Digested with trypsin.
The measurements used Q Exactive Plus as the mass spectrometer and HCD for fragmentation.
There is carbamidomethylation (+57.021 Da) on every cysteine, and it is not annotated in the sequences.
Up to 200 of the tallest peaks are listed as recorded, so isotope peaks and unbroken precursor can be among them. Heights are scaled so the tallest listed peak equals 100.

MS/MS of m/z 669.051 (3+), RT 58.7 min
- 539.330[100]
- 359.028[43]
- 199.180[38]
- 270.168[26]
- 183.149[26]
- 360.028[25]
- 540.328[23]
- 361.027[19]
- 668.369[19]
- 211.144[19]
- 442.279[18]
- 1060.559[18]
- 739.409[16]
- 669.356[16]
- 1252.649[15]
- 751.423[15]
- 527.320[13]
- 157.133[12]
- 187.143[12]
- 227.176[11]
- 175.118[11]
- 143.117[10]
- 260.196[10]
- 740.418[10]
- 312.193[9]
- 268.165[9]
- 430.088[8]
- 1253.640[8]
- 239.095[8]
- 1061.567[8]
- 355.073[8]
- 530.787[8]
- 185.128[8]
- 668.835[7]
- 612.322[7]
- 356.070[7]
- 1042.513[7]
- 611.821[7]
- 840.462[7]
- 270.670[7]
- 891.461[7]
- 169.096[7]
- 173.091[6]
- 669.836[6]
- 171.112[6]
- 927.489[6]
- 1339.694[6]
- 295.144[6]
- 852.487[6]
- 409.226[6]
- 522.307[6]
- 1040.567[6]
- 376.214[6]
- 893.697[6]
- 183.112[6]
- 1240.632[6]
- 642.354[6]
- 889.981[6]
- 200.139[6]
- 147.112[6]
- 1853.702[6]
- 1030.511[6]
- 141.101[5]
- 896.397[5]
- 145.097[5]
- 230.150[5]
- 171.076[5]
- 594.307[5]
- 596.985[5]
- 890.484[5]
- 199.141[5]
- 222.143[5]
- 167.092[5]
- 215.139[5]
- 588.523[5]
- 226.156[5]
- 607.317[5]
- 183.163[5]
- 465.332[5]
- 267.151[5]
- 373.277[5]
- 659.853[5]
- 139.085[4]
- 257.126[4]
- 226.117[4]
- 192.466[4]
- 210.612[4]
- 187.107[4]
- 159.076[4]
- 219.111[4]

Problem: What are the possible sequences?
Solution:
- LLPLTKSPLDSTAEPPAVR 99%

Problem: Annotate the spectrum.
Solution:
| m/z | ion |
|---|---|
| 539.330 | y5 |
| 199.180 | a2 |
| 270.168 | y5++ |
| 442.279 | y4 |
| 739.409 | y7 |
| 1252.649 | y12 |
| 527.320 | int PLTKS |
| 227.176 | b2 |
| 175.118 | y1 |
| 740.418 | y7 iso1 |
| 312.193 | int PLT |
| 268.165 | int PAV |
| 1042.513 | y10 |
| 840.462 | y8 |
| 270.670 | y5++ iso1 |
| 927.489 | y9 |
| 1339.694 | y13 |
| 522.307 | y5-NH3 |
| 889.981 | y17++ |
| 890.484 | y17++ iso1 |

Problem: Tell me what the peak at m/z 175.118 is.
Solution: That peak, m/z 175.118, is y1: the last residue (R), charge 1+.

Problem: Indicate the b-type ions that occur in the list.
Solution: b2.